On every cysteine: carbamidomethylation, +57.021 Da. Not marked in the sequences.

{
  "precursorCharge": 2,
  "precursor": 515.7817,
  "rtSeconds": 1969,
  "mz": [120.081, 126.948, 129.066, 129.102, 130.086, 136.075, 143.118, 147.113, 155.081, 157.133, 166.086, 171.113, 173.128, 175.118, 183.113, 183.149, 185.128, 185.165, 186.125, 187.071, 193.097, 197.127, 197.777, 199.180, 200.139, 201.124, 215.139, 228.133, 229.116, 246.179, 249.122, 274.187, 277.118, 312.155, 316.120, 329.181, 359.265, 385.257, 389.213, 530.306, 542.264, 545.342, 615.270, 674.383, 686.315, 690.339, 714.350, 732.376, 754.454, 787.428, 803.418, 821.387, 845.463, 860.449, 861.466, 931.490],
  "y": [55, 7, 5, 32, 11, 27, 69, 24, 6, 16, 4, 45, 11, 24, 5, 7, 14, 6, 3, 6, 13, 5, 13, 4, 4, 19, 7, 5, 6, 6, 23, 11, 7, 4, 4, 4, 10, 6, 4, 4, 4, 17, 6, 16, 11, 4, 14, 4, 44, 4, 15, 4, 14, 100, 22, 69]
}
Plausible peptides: {"VAGEEWLVK": "secure, 99%"}
Calculated mass: 1029.5495 Da | Explained intensity: 49% | Backbone bonds with an ion: 8 of 8 | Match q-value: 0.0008 | Protein's organism: Stylophora pistillata | Order taken from the database: none
Matched peaks: 129.066 = AG internal, 129.102 = y1-H2O, 130.086 = y1-NH3, 143.118 = a2, 147.113 = y1, 171.113 = b2, 187.071 = GE internal, 200.139 = a3, 228.133 = b3, 246.179 = y2, 329.181 = y5-NH3++, 359.265 = y3, 545.342 = y4, 674.383 = y5, 803.418 = y6, 860.449 = y7, 931.490 = y8

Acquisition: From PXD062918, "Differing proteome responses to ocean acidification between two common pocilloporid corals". The sample was obtained from Stylophora pistillata. Sample conditions: material: whole body tissue; treatment: seawater pCO2 ~940 ppm; time: 62 days; medium: seawater at 28 C; method: Q Exactive HF, label-free. Cleavage enzyme: trypsin. Which fragmentation method? HCD.